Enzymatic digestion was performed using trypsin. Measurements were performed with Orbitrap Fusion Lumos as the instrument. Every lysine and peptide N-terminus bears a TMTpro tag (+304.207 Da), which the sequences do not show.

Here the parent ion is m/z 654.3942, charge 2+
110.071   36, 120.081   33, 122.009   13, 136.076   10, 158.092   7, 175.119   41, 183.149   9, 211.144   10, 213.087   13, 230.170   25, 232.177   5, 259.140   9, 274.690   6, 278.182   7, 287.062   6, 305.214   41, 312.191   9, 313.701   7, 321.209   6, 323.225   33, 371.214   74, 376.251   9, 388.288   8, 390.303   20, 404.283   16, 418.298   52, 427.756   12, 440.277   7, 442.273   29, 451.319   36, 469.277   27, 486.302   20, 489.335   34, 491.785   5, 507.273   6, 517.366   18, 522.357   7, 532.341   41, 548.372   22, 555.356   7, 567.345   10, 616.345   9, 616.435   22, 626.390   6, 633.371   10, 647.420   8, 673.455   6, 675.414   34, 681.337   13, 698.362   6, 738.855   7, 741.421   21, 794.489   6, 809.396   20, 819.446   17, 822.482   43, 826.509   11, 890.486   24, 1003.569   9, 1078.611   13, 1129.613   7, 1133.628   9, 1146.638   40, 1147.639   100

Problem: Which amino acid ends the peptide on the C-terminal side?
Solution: R = arginine.

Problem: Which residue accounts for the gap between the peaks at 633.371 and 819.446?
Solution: Observed difference: 186.075. Matching residue: tryptophan (W). Residue mass: 186.079.

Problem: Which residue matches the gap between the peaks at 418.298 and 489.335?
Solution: For a gap of 71.037, the match is alanine (A), with residue mass 71.037.

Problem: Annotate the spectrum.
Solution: 175.119 -> y1, 486.302 -> y4, 633.371 -> y5, 819.446 -> y6, 890.486 -> y7, 418.298 -> b1, 489.335 -> b2, 675.414 -> b3, 822.482 -> b4, 158.092 -> y1-NH3, 259.140 -> y2-NH3, 469.277 -> y4-NH3, 616.345 -> y5-NH3, 390.303 -> a1, 647.420 -> a3, 794.489 -> a4, 312.191 -> internal-PLT, 120.081 -> imm F, 305.214 -> intact tag

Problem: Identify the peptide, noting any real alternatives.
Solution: LAWFPLTR
Match probability: 0.99

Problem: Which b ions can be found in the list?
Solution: b1, b2, b3 and b4.

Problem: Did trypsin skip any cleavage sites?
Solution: No, none.

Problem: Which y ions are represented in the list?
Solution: y1, y4, y5, y6 and y7.